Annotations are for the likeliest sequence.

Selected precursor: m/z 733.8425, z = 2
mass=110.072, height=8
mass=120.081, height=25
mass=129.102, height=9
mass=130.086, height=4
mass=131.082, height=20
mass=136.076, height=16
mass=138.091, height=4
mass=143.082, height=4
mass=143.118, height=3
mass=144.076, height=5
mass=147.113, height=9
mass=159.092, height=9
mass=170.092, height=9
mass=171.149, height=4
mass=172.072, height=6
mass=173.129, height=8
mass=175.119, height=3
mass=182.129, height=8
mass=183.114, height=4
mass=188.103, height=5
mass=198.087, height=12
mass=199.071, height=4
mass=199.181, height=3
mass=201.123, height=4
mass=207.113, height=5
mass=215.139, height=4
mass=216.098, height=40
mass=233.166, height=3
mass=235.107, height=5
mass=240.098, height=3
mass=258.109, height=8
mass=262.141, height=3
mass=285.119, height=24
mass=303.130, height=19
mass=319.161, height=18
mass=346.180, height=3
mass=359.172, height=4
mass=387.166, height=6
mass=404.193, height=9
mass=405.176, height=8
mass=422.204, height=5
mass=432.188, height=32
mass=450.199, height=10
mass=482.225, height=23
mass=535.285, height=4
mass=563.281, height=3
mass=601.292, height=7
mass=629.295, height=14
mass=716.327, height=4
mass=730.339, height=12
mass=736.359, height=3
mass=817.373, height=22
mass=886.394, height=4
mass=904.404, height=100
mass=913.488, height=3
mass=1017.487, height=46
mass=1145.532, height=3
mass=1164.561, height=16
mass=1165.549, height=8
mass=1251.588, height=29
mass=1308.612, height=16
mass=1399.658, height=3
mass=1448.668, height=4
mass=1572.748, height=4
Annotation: 147.113: y1 +K, 262.141: y2 +D, 319.161: y3 +G, 482.225: y4 +Y, 629.295: y5 +F, 730.339: y6 +T, 817.373: y7 +S, 904.404: y8 +S, 1017.487: y9 +I, 1164.561: y10 +F, 1251.588: y11 +S, 1308.612: y12 +G, 216.098: b2 +[+57.0215]-TG, 303.130: b3 +S, 450.199: b4 +F, 563.281: b5 +I, 129.102: y1-H2O, 130.086: y1-NH3, 886.394: y8-H2O, 198.087: b2-H2O, 285.119: b3-H2O, 432.188: b4-H2O, 131.082: a1, 188.103: a2, 422.204: a4, 535.285: a5, 173.129: internal IS-CO, 183.114: internal IS-H2O, 201.123: internal IS, 207.113: internal SF-CO, 235.107: internal SF, 120.081: immonium F, 136.076: immonium Y
Match: [+57.0215]-TGSFISSTFYGDK - 80%
Observed mass: 1465.670 Da

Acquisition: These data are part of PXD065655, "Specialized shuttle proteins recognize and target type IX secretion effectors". Source species: Flavobacterium johnsoniae. Recorded for this sample: strain: CJ1827 (streptomycin-resistant derivative of ATCC 17061); material: cell lysate; medium: Casitone Yeast Extract (CYE); extract: anti-GFP co-immunoprecipitation after DSSO cross-linking. Proteins were cut into peptides with trypsin. Recorded on Q Exactive Plus. Fragment m/z values are singly charged equivalents where a charge could be assigned, and as recorded otherwise.